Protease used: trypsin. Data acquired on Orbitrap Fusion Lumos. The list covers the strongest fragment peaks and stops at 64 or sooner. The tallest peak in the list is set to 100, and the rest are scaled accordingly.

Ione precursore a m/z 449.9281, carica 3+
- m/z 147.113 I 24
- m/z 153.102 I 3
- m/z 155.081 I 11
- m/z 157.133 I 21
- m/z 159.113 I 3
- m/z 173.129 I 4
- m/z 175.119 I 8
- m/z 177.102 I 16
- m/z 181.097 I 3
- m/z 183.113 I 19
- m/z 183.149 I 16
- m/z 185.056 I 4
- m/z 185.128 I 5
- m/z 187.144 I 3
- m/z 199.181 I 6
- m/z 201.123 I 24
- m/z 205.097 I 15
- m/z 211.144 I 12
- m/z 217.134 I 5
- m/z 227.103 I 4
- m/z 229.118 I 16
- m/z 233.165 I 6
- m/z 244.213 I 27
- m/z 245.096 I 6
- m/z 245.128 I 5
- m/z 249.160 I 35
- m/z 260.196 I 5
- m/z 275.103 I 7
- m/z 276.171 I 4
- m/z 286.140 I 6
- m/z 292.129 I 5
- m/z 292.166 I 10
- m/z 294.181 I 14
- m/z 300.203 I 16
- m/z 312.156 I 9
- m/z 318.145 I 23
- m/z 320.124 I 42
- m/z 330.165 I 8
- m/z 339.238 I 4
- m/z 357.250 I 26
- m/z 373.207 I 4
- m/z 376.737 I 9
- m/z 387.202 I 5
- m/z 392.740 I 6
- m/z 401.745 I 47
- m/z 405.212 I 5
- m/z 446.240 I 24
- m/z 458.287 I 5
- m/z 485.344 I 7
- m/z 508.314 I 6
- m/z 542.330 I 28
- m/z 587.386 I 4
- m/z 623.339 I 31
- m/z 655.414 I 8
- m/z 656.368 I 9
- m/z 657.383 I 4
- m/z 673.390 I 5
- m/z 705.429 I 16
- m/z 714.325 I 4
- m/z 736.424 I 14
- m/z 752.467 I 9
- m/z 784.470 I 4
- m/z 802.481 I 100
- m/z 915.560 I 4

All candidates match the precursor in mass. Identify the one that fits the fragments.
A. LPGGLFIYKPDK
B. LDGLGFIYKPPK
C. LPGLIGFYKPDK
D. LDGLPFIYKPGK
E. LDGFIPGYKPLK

Pick E, LDGFIPGYKPLK. b and y ions with a match: 2 for A, 3 for B, 2 for C, 4 for D and 11 for E.

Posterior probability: 99%
Peak annotations: 147.11 (y1); 201.12 (a2); 229.12 (b2); 260.20 (y2); 286.14 (b3); 318.15 (internal PGY); 320.12 (internal DGF); 339.24 (y3-H2O); 357.25 (y3); 401.75 (y7 2+); 446.24 (internal PGYK); 458.29 (y8 2+); 485.34 (y4); 705.43 (y6); 802.48 (y7); 915.56 (y8)